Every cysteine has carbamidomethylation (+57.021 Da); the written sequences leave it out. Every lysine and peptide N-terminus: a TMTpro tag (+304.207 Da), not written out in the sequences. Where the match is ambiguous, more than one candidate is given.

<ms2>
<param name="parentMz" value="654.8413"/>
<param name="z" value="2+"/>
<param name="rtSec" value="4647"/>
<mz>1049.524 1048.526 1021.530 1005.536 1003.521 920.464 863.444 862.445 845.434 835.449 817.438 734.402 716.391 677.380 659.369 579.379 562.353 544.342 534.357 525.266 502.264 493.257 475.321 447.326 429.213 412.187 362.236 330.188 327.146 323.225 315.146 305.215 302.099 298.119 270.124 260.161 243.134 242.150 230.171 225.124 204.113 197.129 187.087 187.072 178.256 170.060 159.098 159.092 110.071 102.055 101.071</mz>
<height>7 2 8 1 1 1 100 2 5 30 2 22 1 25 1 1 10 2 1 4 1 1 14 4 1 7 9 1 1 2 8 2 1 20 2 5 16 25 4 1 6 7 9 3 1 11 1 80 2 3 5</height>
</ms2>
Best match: GLSDGEWQL
Posterior probability: 99%
PTMs: only the fixed ones; Theoretical neutral mass: 1307.6682 Da; Error: -0.1 ppm; From protein: Myoglobin (Mb, P04247); Location: 2-10; Organism: Mus musculus; Precursor neutral mass: 1307.668 Da; Specificity: one end was not made by the enzyme; Stretches of unproven order: Q8-L9
What each peak is: 260.16 y2+, 362.24 b1+, 475.32 b2+, 562.35 b3+, 677.38 b4+, 734.40 b5+, 863.44 b6+, 1049.52 b7+, 242.15 y2-H2O+, 243.13 y2-NH3+, 429.21 y3-NH3+, 544.34 b3-H2O+, 659.37 b4-H2O+, 716.39 b5-H2O+, 845.43 b6-H2O+, 447.33 a2+, 534.36 a3+, 835.45 a6+, 1021.53 a7+, 187.07 internal GE, 302.10 internal DGE, 315.15 internal WQ, 101.07 imm Q, 102.06 imm E, 159.09 imm W, 305.22 whole tag

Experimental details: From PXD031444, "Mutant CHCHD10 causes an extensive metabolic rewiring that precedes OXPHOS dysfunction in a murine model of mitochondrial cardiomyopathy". organism=Mus musculus. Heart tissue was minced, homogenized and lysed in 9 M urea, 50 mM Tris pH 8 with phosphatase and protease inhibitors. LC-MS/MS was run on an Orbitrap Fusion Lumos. Conditions of this sample: material: heart. Proteins were proteolysed with trypsin. Setup: Orbitrap Fusion Lumos, HCD.